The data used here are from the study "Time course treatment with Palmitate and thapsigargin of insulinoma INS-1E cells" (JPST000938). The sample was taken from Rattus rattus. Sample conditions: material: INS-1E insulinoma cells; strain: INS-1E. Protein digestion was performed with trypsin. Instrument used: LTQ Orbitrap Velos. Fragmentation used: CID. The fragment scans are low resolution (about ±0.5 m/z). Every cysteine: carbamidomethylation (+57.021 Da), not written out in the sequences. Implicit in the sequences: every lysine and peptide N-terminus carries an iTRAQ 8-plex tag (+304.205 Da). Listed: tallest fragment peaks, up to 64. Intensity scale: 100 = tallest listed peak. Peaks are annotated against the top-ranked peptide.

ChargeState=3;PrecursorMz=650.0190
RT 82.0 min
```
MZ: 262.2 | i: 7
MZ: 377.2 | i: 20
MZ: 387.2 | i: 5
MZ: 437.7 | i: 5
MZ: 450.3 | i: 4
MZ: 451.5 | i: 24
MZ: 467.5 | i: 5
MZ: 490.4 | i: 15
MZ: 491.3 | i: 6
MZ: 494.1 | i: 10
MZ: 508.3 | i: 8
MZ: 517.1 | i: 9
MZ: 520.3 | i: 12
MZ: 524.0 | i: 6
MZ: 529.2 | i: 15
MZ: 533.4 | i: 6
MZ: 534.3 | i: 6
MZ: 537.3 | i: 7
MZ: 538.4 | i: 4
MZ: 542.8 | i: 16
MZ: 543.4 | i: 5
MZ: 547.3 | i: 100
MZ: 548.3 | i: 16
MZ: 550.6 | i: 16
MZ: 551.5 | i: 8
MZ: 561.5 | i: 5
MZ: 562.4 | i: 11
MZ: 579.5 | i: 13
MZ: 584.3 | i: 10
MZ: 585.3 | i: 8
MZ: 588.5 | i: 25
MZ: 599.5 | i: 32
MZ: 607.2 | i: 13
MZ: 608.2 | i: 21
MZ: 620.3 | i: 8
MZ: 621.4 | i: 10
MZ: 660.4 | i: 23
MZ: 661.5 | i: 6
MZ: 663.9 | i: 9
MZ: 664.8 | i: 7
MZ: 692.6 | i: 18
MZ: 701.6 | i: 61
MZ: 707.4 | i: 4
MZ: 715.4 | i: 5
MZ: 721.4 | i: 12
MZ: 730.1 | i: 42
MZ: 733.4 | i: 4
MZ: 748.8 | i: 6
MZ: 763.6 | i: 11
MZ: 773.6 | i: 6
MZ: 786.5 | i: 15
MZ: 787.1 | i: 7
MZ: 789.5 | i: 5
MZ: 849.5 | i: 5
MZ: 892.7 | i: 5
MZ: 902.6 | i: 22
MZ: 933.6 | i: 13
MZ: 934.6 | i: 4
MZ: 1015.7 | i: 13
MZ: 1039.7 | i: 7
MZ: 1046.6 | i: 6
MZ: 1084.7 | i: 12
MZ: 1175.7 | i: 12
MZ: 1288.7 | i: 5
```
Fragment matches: 262.2 = y2, 377.2 = y3, 387.2 = y7 2+, 467.5 = y8 2+, 490.4 = y4, 491.3 = y4 isotope, 508.3 = b7 2+, 520.3 = b2, 524.0 = y9 2+, 547.3 = y5, 548.3 = y5 isotope, 579.5 = b8-H2O 2+, 588.5 = b8 2+, 599.5 = b3-H2O, 660.4 = y6, 661.5 = y6 isotope, 692.6 = b10-H2O 2+, 701.6 = b10 2+, 730.1 = b11 2+, 773.6 = y7, 786.5 = b12 2+, 789.5 = b5, 902.6 = b6, 933.6 = y8, 934.6 = y8 isotope, 1015.7 = b7, 1046.6 = y9, 1175.7 = b8, 1288.7 = b9
Suggested sequence: SQPDGILCILGIDSR (99%)
PTMs: only the fixed ones; Molecular formula: C76[13C]7H142N23[15N]O27S; Theoretical neutral mass: 1947.0402 Da; Cleavages seen: 10 of 14; From protein: Dynein axonemal assembly factor 9 (Dnaaf9, A0ABK0LQG3); Stretches of unproven order: S1-Q2, P3-G5, S14-R15